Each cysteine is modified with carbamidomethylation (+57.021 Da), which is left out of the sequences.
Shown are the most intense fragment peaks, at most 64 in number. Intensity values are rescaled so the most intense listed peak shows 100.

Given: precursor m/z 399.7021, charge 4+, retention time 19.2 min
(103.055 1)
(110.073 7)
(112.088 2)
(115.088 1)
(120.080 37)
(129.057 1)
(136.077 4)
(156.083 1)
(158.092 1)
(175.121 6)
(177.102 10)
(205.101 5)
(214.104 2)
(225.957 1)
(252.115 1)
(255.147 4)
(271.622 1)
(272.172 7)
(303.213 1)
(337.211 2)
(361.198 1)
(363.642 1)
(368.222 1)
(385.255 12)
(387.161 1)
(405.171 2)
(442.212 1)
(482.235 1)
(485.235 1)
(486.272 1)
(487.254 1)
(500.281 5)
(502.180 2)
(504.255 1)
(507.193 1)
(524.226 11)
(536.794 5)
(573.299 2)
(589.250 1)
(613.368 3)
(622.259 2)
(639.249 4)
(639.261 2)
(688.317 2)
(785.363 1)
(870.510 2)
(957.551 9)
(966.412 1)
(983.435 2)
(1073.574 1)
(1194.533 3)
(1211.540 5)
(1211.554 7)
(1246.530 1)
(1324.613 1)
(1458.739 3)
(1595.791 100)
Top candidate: HRDDDSTRIDLPR
Confidence: very strong
PTMs: none | Molecular formula: C64H106N24O24 | Error: -1.2 ppm | Backbone bonds with an ion: 10 of 12 | Protein match: Protein SIEVE ELEMENT OCCLUSION B-like (E5676_scaffold216G001780, A0A5A7UNM6) | Position in protein: 46-58 | Observed mass: 1594.779 Da | Order not fixed by the main ion series: R2-D3, T7-R8
Fragment annotation: p 1595.79, y3 385.26, b4 524.23, y8 957.55, y2 272.17, imm. H 110.07, y1 175.12, y4 500.28, b10 1211.54, y9++ 536.79, b3++ 205.10, b5 639.25, y2-NH3 255.15, y12 1458.74, y5 613.37, b10-NH3 1194.53, y7 870.51, b8 983.44, imm. R-NH3 112.09, b8-NH3 966.41, y1-NH3 158.09, RDD internal 387.16, b11+++ 442.21, b11 1324.61, b6++ 363.64, b4-NH3 507.19

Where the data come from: Sample source (organism): Cucumis melo var. momordica. Sample conditions: material: phloem sap extracellular vesicles. Digestion of the proteins employed trypsin. Measurements were performed with TripleTOF 5600 as the instrument.